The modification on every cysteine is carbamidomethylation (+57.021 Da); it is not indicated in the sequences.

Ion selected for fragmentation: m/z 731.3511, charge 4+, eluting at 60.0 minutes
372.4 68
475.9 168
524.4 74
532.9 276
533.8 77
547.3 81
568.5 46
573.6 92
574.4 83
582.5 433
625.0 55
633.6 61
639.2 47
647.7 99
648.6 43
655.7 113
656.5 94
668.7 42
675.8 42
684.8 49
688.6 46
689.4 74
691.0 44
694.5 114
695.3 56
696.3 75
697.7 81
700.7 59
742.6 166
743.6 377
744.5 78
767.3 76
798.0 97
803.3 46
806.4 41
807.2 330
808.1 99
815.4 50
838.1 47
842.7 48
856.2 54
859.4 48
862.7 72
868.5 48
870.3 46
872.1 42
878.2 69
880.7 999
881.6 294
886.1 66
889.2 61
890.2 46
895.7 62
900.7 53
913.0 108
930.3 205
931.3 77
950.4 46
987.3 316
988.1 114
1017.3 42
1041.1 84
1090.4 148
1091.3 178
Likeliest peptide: THHQANNFNVFEGMVCHGVPVATISR (99%)
Mods: only the fixed ones; Precursor error: -2.1 ppm; Backbone bonds with an ion: 10 of 25; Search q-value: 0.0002; Species: Gallus gallus
Matched peaks:
372.4 68 n/a
475.9 168 b8^2
524.4 74 n/a
532.9 276 b9^2
533.8 77 n/a
547.3 81 y5
568.5 46 n/a
573.6 92 n/a
574.4 83 n/a
582.5 433 b10^2
625.0 55 n/a
633.6 61 n/a
639.2 47 n/a
647.7 99 n/a
648.6 43 n/a
655.7 113 b11^2
656.5 94 n/a
668.7 42 n/a
675.8 42 n/a
684.8 49 n/a
688.6 46 n/a
689.4 74 b6
691.0 44 n/a
694.5 114 b18^3
695.3 56 n/a
696.3 75 n/a
697.7 81 n/a
700.7 59 n/a
742.6 166 y14^2
743.6 377 y7
744.5 78 y7 13C
767.3 76 n/a
798.0 97 y15-18^2
803.3 46 b7
806.4 41 n/a
807.2 330 y15^2 or y22^3
808.1 99 n/a
815.4 50 n/a
838.1 47 n/a
842.7 48 n/a
856.2 54 n/a
859.4 48 n/a
862.7 72 n/a
868.5 48 n/a
870.3 46 n/a
872.1 42 n/a
878.2 69 n/a
880.7 999 y16^2
881.6 294 n/a
886.1 66 n/a
889.2 61 n/a
890.2 46 n/a
895.7 62 n/a
900.7 53 n/a
913.0 108 n/a
930.3 205 y17^2
931.3 77 n/a
950.4 46 b8
987.3 316 y18^2
988.1 114 n/a
1017.3 42 n/a
1041.1 84 b18^2
1090.4 148 b19^2
1091.3 178 n/a

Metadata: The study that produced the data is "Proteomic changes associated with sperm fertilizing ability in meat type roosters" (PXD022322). The sample is from Gallus gallus. Experimental condition: material: spermatozoa. The proteins were cleaved with trypsin. Instrument for these spectra: LTQ Orbitrap Velos. The fragment scans are low resolution (about ±0.5 m/z).